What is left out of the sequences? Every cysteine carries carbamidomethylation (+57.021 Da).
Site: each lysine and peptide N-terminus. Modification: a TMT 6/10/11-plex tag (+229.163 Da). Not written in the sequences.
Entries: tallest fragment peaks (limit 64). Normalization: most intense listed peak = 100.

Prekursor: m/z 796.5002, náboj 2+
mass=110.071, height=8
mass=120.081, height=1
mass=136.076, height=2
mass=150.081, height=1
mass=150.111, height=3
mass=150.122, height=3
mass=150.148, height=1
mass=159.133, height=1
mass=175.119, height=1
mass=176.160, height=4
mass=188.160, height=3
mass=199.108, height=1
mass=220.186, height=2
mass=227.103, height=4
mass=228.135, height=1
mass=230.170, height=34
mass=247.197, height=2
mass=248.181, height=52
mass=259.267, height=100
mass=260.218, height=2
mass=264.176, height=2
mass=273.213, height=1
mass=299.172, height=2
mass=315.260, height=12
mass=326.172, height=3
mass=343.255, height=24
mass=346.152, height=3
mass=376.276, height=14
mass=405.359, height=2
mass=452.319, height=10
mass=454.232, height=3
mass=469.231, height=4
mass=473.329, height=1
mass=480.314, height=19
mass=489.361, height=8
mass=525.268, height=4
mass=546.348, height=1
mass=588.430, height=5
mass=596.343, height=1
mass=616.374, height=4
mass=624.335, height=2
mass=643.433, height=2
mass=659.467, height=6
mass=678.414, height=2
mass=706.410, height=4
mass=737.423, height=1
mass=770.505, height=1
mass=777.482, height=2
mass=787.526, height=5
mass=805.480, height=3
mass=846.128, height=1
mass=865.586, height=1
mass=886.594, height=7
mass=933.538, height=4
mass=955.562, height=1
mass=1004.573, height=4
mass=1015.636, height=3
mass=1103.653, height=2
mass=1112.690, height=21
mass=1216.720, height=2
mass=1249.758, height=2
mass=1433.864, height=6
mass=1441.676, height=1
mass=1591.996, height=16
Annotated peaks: 110.071 (imm(H)); 230.170 (tag ion); 299.172 (int(VQA)); 315.260 (a1); 326.172 (int(PEV)); 343.255 (b1); 376.276 (y1); 452.319 (a2); 454.232 (int(PEVQ)); 480.314 (b2); 489.361 (y2); 525.268 (int(PEVQA)); 588.430 (y3); 616.374 (y9-H2O^2); 624.335 (int(PEVQAV)); 659.467 (y4); 678.414 (a4); 706.410 (b4); 770.505 (y5-NH3); 777.482 (a5); 787.526 (y5); 805.480 (b5); 886.594 (y6); 933.538 (b6); 1004.573 (b7); 1015.636 (y7); 1103.653 (b8); 1112.690 (y8); 1216.720 (b9); 1249.758 (y9); 1591.996 (parent)
Candidate: LHPEVQAVLK [0.99]
Modified residues: only the fixed ones | Chemical formula: C68[13C]8H128N16[15N]2O18 | Theoretical neutral mass: 1590.9863 Da | Intensity explained: 52% | Cleavages seen: 9 of 9 | Protein match: Large ribosomal subunit protein bL9 (rplI, P37437) | Residues: 133-142 | Order taken from the database: none

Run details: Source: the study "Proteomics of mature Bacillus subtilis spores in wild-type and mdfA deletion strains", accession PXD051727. Source organism: Bacillus subtilis PY79. Recorded for this sample: strain: PY79; material: mature spores; extract: high pH reversed-phase peptide fraction; fraction: 6. Peptides were produced with trypsin as the protease. Source instrument: Orbitrap Fusion.